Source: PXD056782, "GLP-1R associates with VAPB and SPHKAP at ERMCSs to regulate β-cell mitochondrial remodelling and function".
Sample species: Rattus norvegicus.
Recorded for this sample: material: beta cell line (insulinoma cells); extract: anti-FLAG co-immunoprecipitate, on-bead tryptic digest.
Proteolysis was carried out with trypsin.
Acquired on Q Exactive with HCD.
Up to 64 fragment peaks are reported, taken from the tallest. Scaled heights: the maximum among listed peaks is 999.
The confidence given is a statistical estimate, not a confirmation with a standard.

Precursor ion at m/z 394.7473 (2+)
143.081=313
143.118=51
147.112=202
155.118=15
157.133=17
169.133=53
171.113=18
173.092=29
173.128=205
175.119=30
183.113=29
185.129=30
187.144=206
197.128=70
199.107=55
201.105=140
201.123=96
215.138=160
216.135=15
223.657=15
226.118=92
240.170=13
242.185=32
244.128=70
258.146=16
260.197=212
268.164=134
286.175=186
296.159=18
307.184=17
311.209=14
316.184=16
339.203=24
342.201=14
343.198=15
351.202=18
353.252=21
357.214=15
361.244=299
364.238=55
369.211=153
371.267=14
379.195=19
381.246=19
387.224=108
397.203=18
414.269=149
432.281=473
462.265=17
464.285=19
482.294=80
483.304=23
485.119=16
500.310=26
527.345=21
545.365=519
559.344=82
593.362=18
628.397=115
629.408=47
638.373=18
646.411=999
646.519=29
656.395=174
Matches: {"[Carbamyl]-VTLATLK": "probable"}
Modified residues: carbamylation on the N-terminus
Calculated mass: 787.4804 Da
Mass error: -0.4 ppm
Bonds covered: 6 of 6
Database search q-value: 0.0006
Observed mass: 787.480 Da
Residues whose order the peaks leave open: none
Interpreted peaks: 147.11 y1; 260.20 y2; 361.24 y3; 432.28 y4; 545.37 y5; 646.41 y6; 143.08 b1; 244.13 b2; 357.21 b3; 242.19 y2-H2O; 414.27 y4-H2O; 628.40 y6-H2O; 226.12 b2-H2O; 339.20 b3-H2O; 216.14 a2; 157.13 int. LA-CO; 173.09 int. AT; 185.13 int. LA; 187.14 int. TL-CO; 197.13 int. TL-H2O; 215.14 int. TL; 268.16 int. TLA-H2O; 286.18 int. TLA; 387.22 int. TLAT